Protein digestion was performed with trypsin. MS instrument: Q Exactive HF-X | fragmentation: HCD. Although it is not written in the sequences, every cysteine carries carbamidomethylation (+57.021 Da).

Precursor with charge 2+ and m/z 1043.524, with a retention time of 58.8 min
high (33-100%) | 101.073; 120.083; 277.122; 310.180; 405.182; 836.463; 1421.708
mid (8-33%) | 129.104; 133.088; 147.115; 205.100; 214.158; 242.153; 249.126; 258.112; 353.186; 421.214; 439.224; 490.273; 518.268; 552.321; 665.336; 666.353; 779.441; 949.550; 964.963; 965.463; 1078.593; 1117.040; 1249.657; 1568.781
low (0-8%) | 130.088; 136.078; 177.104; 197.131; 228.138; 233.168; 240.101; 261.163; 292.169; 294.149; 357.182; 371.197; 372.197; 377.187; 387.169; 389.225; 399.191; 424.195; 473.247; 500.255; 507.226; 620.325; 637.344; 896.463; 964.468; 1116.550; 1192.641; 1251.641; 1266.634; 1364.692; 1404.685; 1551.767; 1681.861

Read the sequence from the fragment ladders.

At charge 2+, a precursor m/z of 1043.524 gives a neutral mass of 2085.033 Da.

Take water plus a proton (19.018) as the start and read the y series from the C-terminus:
y1 147.115: +128.097 = K
y2 310.180: +163.065 = Y
y3 439.224: +129.044 = E
y5 666.353: +227.129 = a mass that would fit A + R, or L/I + N, or Q + V
y6 779.441: +113.088 = L/I
y7 836.463: +57.022 = G
y8 949.550: +113.087 = L/I
y9 1078.593: +129.043 = E
y10 1192.641: +114.048 = N
y11 1249.657: +57.016 = G
y12 1364.692: +115.035 = maybe D
y13 1421.708: +57.016 = G
y14 1568.781: +147.073 = F
y15 1681.861: +113.080 = L/I
Last y ion to whole peptide (MH+): 404.18 = unidentified residues

With a proton (1.007) as the starting point, the b ladder from the N-terminus reads:
b2 277.122: +276.115 = a mass that would fit E + F
b3 405.182: +128.060 = Q
b4 518.268: +113.086 = L/I
b5 665.336: +147.068 = F

So far the sequence reads <276.115>QLFG<115.035>GNELGL<227.129>EYK, with masses in place of the unread parts. Mass does not tell L from I, so L stands for either.

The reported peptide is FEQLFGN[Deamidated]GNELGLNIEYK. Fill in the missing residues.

FE weighs 276.111, for the gap of 276.115.
N[Deamidated] weighs 115.027, for the gap of 115.035.
NI weighs 227.127, for the gap of 227.129.
Peptide mass: 2085.005 Da (calculated).

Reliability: 99%
Fragment assignments: b3 (405.18), y13 (1421.71), y7 (836.46), imm. Q (101.07), b2 (277.12), y2 (310.18), imm. F (120.08), b4 (518.27), y5 (666.35), y14 (1568.78), y11 (1249.66), a2 (249.13), y3 (439.22), y8 (949.55), y3-H2O (421.21), int. QL (242.15), int. QL-CO (214.16), y1 (147.12), a4 (490.27), int. FG (205.10), int. EQ (258.11), b5 (665.34), y1-H2O (129.10), int. EQL-H2O (353.19), y9 (1078.59), y6 (779.44), y12 (1364.69), y15 (1681.86), int. LF (261.16), int. QLF (389.23), y13-NH3 (1404.69), int. EQL (371.20), imm. Y (136.08), y1-NH3 (130.09), int. EQ-H2O (240.10), a5 (637.34), y16-H2O^2 (896.46), b4-H2O (500.26), b3-H2O (387.17), y10 (1192.64), int. LF-CO (233.17), a3 (377.19), y14-NH3 (1551.77), y2-H2O (292.17), int. NEL (357.18), int. FG-CO (177.10), int. LN (228.14)